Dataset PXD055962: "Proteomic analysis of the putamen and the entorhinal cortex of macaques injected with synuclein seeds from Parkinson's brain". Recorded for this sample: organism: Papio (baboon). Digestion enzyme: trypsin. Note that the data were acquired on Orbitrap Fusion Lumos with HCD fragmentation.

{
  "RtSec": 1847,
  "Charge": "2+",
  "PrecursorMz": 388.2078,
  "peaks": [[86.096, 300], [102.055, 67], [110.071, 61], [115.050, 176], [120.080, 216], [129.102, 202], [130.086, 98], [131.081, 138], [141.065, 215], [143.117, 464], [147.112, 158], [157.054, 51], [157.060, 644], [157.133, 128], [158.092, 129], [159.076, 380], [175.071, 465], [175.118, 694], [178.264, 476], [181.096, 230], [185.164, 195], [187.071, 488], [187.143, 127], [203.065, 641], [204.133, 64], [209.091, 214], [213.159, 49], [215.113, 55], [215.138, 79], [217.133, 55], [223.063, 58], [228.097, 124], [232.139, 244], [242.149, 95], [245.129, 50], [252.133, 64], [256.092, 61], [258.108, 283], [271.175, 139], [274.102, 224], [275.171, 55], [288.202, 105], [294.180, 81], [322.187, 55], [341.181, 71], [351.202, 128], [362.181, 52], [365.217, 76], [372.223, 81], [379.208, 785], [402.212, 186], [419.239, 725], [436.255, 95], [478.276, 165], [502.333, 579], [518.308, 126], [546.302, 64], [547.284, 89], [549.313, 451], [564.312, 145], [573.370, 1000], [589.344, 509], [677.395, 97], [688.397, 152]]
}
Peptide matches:
  GEAVPFR - very high
Chemical formula: C35H54N10O10
Theoretical neutral mass: 774.4024 Da
Precursor error: -1.8 ppm
Cleavages seen: 5 of 6
Observed mass: 774.401 Da
Fragment annotation: Imm-E (102.055) | Imm-F (120.080) | y1-NH3+ (158.092) | a2+ (159.076) | y1+ (175.118) | b2+ (187.071) | b3+ (258.108) | y2+ (322.187) | y3-NH3+ (402.212) | y3+ (419.239) | y4+ (518.308) | y5+ (589.344)